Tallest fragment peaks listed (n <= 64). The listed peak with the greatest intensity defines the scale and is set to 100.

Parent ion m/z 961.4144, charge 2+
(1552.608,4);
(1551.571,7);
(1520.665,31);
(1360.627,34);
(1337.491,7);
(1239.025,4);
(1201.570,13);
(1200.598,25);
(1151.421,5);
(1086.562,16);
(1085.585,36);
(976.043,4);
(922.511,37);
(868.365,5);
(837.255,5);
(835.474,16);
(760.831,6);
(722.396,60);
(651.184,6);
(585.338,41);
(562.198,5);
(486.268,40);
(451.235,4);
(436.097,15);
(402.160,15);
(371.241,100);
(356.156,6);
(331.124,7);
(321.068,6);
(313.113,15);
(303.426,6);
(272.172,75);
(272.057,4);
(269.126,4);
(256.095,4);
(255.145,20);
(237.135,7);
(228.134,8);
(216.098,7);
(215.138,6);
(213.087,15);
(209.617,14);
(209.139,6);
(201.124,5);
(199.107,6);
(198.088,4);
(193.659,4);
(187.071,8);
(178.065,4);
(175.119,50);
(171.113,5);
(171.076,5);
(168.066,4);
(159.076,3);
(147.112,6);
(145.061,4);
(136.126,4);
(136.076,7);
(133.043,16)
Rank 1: ADSGAC(cam)C(cam)DYSLHVDVPR - very high, 99%
Matched intensity: 82% | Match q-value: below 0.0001 | Protein match: Dihydropyrimidinase like 4 (DPYSL4, A0ABI7X607) | Taxon: Felis catus | Precursor neutral mass: 1920.814 Da
Fragment assignments: y1 +R 175.12 | y2 +P 272.17 | y3 +V 371.24 | y4 +D 486.27 | y5 +V 585.34 | y6 +H 722.40 | y7 +L 835.47 | y8 +S 922.51 | y9 +Y 1085.59 | y10 +D 1200.60 | y11 +C(cam) 1360.63 | y12 +C(cam) 1520.67 | y12^2 760.83 | y15^2 +SGA 868.37 | b2 +AD 187.07 | b4 +SG 331.12 | b5 +A 402.16 | b6 +C(cam) 562.20 | b8 +C(cam)D 837.26 | b12 1337.49 | b14 +VD 1551.57 | y2-17 255.15 | b3-18 256.10 | b4-18 313.11 | a2 159.08 | int(SG) 145.06 | int(SGA-18) 198.09 | int(SL) 201.12 | int(HV-28) 209.14 | int(SGA) 216.10 | int(HV) 237.14 | int(C(cam)C(cam)) 321.07 | int(C(cam)C(cam)D) 436.10 | C(cam) immonium 133.04 | Y immonium 136.08

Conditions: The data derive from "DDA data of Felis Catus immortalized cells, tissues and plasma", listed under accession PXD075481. The sample under study is from Felis catus. Experimental condition: material: brain tissue; health: healthy. Proteolytic enzyme: trypsin. The instrument was Q Exactive HF, and the fragmentation method was HCD.